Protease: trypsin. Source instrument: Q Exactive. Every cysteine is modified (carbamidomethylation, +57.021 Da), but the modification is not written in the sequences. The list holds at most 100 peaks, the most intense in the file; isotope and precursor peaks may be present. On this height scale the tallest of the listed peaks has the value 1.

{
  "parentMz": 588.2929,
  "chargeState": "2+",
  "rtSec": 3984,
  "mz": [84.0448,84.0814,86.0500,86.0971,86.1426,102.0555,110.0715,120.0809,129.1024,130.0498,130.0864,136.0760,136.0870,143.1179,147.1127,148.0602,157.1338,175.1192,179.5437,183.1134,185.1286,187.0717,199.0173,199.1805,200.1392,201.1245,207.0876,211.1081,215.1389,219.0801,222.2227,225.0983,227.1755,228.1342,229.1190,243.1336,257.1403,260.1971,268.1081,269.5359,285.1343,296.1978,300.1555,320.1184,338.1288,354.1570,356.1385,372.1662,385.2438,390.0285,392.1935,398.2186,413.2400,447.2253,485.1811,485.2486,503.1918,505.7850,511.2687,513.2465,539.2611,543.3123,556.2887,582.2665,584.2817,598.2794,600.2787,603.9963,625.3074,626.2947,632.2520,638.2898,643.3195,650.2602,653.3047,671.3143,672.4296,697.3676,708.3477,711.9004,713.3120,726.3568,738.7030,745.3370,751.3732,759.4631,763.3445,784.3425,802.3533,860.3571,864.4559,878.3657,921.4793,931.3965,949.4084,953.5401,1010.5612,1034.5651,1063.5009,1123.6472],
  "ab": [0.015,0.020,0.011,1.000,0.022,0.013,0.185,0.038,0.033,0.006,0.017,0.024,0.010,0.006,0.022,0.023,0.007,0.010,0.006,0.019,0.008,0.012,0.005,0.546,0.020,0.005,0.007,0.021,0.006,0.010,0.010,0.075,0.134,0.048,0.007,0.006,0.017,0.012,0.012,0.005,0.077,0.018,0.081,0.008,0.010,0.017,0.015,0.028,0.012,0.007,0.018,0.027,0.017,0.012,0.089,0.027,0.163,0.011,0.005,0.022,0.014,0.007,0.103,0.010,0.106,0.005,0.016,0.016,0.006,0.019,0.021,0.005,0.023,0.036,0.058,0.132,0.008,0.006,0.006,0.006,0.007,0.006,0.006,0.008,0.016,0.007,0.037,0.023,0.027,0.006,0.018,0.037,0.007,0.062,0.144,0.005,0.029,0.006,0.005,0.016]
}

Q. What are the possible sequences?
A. LIADLFHSME (prob. 0.99)

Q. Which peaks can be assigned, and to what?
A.
m/z 84.04: imm. E-H2O
m/z 86.10: imm. L/I
m/z 102.06: imm. E
m/z 110.07: imm. H
m/z 120.08: imm. F
m/z 130.05: y1-H2O
m/z 148.06: y1
m/z 157.13: int. IA-CO
m/z 185.13: int. IA
m/z 187.07: int. AD
m/z 199.18: a2
m/z 201.12: int. DL-CO
m/z 207.09: int. HS-H2O
m/z 219.08: int. SM
m/z 225.10: int. HS
m/z 227.18: b2
m/z 229.12: int. DL
m/z 257.14: int. FH-CO
m/z 285.13: int. FH
m/z 300.16: int. IAD
m/z 338.13: int. HSM-H2O
m/z 354.16: int. FHS-H2O
m/z 356.14: int. HSM
m/z 372.17: int. FHS
m/z 385.24: a4
m/z 398.22: int. LFH
m/z 413.24: b4
m/z 447.23: int. ADLF
m/z 485.18: y4-H2O
m/z 485.25: int. LFHS
m/z 503.19: y4
m/z 513.25: int. DLFH
m/z 632.25: y5-H2O
m/z 650.26: y5
m/z 745.34: y6-H2O
m/z 763.34: y6
m/z 860.36: y7-H2O
m/z 878.37: y7
m/z 931.40: y8-H2O
m/z 949.41: y8

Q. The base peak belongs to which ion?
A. That's imm. L/I at m/z 86.0971, in other words the immonium ion of leucine or isoleucine.

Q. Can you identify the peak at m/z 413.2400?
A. Assignment for m/z 413.2400: b4, i.e. the first 4 residues (LIAD), charge 1+.

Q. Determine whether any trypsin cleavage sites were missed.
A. Missed cleavages: none.